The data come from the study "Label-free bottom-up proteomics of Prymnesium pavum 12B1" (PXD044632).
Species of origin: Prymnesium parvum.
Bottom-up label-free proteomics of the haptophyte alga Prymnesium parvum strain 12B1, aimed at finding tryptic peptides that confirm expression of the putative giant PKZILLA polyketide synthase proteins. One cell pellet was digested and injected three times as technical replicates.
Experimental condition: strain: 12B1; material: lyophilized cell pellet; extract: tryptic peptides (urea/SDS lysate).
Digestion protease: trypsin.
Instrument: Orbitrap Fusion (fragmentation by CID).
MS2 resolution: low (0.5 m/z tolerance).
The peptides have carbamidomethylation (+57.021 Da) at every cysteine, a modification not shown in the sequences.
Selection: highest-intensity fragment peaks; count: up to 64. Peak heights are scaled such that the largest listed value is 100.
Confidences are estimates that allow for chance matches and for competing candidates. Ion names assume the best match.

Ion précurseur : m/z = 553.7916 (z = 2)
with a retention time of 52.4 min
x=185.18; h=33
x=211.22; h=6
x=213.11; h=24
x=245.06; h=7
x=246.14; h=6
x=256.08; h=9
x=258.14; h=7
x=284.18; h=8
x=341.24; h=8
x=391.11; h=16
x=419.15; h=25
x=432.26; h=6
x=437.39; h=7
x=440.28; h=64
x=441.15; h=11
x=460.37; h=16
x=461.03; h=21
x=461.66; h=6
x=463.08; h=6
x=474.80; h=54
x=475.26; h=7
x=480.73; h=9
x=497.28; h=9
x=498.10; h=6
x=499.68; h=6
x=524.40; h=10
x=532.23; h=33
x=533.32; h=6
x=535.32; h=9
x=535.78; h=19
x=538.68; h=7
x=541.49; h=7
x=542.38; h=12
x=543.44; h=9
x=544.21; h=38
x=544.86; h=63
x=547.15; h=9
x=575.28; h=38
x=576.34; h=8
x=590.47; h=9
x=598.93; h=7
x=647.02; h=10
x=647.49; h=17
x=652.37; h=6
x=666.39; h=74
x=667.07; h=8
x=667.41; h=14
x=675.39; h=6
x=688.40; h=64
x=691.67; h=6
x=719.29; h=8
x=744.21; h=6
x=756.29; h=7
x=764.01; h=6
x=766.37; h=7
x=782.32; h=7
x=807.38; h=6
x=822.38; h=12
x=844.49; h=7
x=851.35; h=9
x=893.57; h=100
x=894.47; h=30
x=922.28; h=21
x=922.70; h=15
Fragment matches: 460.37 -> y4, 575.28 -> y5, 688.40 -> y6, 851.35 -> y7, 922.28 -> y8, 497.28 -> y9^2+, 185.18 -> b2, 256.08 -> b3, 419.15 -> b4, 532.23 -> b5, 647.49 -> b6, 258.14 -> y2-H2O, 391.11 -> a4, 544.86 -> precursor-H2O^2+, 533.32 -> b5 isotope, 576.34 -> y5 isotope
Call: IAAYIDPSTR
Confidence in the match: very high, 99%
Other candidates: nothing close
PTMs: none; Calculated mass: 1105.5768 Da; Precursor mass error: -7.3 ppm; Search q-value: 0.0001; Measured neutral mass: 1105.569 Da; Stretches of unproven order: P7-R10